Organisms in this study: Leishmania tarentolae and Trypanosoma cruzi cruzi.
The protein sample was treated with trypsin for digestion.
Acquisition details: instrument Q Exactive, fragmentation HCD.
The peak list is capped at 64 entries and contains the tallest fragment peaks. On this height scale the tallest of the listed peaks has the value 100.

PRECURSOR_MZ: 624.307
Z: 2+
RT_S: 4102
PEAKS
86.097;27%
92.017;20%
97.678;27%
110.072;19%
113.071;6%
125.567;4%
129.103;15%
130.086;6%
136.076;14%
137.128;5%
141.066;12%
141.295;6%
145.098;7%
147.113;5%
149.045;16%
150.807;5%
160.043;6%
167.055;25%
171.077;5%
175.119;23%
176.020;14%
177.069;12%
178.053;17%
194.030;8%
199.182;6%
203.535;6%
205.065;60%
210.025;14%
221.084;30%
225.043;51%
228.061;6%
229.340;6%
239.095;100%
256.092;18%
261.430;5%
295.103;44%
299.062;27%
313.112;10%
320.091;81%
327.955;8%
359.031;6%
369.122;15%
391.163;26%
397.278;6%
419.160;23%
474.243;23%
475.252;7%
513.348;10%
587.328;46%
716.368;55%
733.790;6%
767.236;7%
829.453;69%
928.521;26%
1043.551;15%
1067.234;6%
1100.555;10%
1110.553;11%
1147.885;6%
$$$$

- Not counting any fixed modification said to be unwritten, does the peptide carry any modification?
  Yes, record oxidation on M1.

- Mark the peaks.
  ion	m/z
y1	175.119
y4	474.243
y5	587.328
y6	716.368
y7	829.453
y8	928.521
y9	1043.551
b2	205.065
b3	320.091
b4	419.160
b2-CH4SO	141.066
b3-CH4SO	256.092
a2	177.069
a4	391.163
L/I immonium	86.097

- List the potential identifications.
  1. M[+15.9949]GDVLEINNAR	99%